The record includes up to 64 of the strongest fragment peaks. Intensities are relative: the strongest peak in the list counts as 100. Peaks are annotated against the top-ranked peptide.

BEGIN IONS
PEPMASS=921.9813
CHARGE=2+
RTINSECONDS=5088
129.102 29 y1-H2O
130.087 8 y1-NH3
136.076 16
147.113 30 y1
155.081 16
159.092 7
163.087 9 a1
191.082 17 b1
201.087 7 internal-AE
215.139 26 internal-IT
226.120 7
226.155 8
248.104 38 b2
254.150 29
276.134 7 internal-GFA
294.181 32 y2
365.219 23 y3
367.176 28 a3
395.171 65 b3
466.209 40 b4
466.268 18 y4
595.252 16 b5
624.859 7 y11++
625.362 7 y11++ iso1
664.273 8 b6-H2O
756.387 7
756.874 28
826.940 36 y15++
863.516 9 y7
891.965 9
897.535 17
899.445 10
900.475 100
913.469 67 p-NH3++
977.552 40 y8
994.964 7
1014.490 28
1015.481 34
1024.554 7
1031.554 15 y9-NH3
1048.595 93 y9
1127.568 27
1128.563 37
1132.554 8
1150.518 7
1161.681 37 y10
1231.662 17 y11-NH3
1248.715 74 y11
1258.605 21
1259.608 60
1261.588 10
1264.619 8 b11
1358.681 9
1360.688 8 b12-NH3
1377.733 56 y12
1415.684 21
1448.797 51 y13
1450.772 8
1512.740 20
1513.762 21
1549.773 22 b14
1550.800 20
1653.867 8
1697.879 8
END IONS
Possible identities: {"(+43.01)-FGFAESIANQRITAFK": "firm, 99%"}
Chemical formula: C84H127N23O24
Source protein: Exosome complex component RRP45 (EXOSC9, Q06265)
Position in protein: 282-297
Species: Homo sapiens

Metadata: Material from Homo sapiens was analysed. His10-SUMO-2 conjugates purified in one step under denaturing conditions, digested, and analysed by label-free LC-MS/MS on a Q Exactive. Sample details: strain: U2OS; treatment: untreated; time: 0 h; extract: His10-SUMO-2 conjugate purification (denaturing). Proteolysis was carried out with trypsin. Fragment ions were generated by HCD.